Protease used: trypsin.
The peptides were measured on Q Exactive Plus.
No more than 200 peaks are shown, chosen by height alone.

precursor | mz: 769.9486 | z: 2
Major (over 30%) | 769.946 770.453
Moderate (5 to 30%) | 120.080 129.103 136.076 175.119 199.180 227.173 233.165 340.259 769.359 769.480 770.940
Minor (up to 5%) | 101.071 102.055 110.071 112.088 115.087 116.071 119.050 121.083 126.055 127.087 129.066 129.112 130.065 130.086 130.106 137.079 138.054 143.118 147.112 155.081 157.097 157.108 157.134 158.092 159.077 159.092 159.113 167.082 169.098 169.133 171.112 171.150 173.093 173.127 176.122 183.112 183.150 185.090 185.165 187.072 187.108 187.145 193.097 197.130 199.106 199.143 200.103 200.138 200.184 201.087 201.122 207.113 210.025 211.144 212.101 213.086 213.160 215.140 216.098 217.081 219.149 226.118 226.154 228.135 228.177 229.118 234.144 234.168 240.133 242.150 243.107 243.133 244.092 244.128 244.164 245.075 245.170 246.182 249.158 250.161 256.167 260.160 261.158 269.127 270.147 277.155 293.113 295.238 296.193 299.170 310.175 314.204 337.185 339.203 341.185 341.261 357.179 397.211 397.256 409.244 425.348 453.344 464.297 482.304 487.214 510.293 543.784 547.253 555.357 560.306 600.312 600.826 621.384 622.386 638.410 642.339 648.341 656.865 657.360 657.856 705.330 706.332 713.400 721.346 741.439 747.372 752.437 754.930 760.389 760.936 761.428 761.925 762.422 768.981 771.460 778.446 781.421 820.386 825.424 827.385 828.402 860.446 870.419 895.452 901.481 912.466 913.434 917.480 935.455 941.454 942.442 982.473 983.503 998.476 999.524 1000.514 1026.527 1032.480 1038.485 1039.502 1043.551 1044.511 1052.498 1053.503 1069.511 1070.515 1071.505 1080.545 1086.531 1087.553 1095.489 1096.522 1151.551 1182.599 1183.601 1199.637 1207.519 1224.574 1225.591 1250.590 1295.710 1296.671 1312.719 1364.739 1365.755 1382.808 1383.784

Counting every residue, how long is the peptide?
13 residues.

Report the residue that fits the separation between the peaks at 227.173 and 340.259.
The difference is 113.086, which corresponds to leucine or isoleucine (L/I), residue mass 113.084.

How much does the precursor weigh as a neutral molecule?
1537.883 Da = 2 × (m/z − 1.00728).

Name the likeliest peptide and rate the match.
LILISSNC(cam)PPLRR, probability 99%

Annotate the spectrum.
  112.088 imm R-NH3
  129.112 imm R
  157.108 y1-H2O
  158.092 y1-NH3
  173.127 internal IS-CO
  175.119 y1
  176.122 y1 M+1
  183.112 internal IS-H2O
  183.150 internal PL-CO
  199.180 a2
  200.184 a2 M+1
  201.122 internal IS
  211.144 internal PL
  227.173 b2
  228.177 b2 M+1
  340.259 b3
  341.261 b3 M+1
  425.348 a4
  453.344 b4
  464.297 internal PPLR
  543.784 y9++
  600.312 y10++
  621.384 y5-NH3
  622.386 y5-NH3 M+1
  638.410 y5
  648.341 y11-NH3++
  656.865 y11++
  713.400 y12++
  741.439 b7
  760.936 prec-H2O++
  761.428 prec-NH3++
  761.925 prec-NH3++ M+1
  762.422 prec-NH3++ M+2
  769.946 prec++
  770.453 prec++ M+1
  781.421 y6-NH3
  895.452 y7-NH3
  901.481 b8
  912.466 y7
  982.473 y8-NH3
  999.524 y8
  1069.511 y9-NH3
  1070.515 y9-NH3 M+1
  1086.531 y9
  1182.599 y10-NH3
  1183.601 y10-NH3 M+1
  1199.637 y10
  1295.710 y11-NH3
  1312.719 y11